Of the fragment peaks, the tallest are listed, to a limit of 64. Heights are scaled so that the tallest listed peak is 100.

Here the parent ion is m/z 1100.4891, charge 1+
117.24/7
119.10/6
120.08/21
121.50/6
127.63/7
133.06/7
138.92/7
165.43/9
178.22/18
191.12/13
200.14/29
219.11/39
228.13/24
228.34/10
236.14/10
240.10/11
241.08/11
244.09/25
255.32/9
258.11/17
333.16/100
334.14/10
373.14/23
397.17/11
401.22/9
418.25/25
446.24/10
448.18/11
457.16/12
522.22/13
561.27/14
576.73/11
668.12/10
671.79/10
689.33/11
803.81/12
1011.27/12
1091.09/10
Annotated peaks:
- b3, 333.16
- b2, 219.11
- a4, 418.25
- internal DQE, 373.14
- F immonium, 120.08
- b5, 561.27
- y4-H2O, 522.22
- a2, 191.12
- b6, 689.33
- b4, 446.24
Putative peptide: FANIDQETY
Estimated confidence: 98%
Modified residues: none; Calculated mass: 1099.4822 Da; Precursor mass error: -0.3 ppm; Share of listed intensity explained: 45%; Bonds covered: 5 of 8; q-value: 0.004; Protein's organism: Homo sapiens

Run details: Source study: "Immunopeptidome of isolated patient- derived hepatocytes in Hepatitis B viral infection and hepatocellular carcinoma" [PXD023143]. The sample derives from Homo sapiens. Note that the peptides were measured with no protease digestion. Tandem mass spectra were obtained on Orbitrap Fusion Lumos by means of HCD fragmentation.